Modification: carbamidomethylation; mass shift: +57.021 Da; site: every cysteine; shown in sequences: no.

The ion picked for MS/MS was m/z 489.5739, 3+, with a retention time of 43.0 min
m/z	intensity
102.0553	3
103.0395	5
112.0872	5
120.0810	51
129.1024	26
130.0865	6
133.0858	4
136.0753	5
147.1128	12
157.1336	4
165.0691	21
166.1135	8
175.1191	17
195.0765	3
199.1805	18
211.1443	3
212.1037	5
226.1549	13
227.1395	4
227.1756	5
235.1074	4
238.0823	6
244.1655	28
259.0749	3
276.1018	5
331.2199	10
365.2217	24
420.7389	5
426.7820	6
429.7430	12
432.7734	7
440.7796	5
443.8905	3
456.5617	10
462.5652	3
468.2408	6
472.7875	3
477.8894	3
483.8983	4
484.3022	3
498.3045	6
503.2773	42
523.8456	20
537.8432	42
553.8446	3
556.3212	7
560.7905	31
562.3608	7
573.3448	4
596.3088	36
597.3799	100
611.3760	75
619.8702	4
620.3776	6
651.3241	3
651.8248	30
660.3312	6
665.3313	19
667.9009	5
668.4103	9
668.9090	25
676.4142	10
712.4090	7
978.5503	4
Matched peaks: 102.0553 imm E | 112.0872 imm R-NH3 | 120.0810 imm F | 166.1135 y2^2+ | 175.1191 y1 | 212.1037 b2-CH4SO | 259.0749 b2-NH3 | 276.1018 b2 | 331.2199 y2 | 365.2217 y6^2+ | 420.7389 y7-H2O^2+ | 429.7430 y7^2+ | 468.2408 precursor-CH4SO^3+ | 483.8983 precursor-NH3^3+ | 498.3045 int(VLER) | 503.2773 y8^2+ | 556.3212 y4-NH3 | 560.7905 y9^2+ | 573.3448 y4 | 596.3088 y10^2+ | 651.8248 y11-NH3^2+ | 712.4090 y6-NH3
Possible peptides:
1. M[Oxidation]QADFEGVLERR, 0.99
Elemental formula: C61H99N19O21S
Theoretical neutral mass: 1465.6984 Da
Matched intensity: 37%
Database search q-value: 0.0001
Observed mass: 1465.700 Da

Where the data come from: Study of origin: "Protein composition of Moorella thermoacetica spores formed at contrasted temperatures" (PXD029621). This one is from Moorella thermoacetica ATCC 39073. Conditions of this sample: strain: ATCC 39073; material: spores; treatment: sporulation at 55 °C; medium: meat liver agar; extract: total spore protein extract. The digestion used trypsin. The measurements used Exactive Plus as the mass spectrometer and HCD for fragmentation.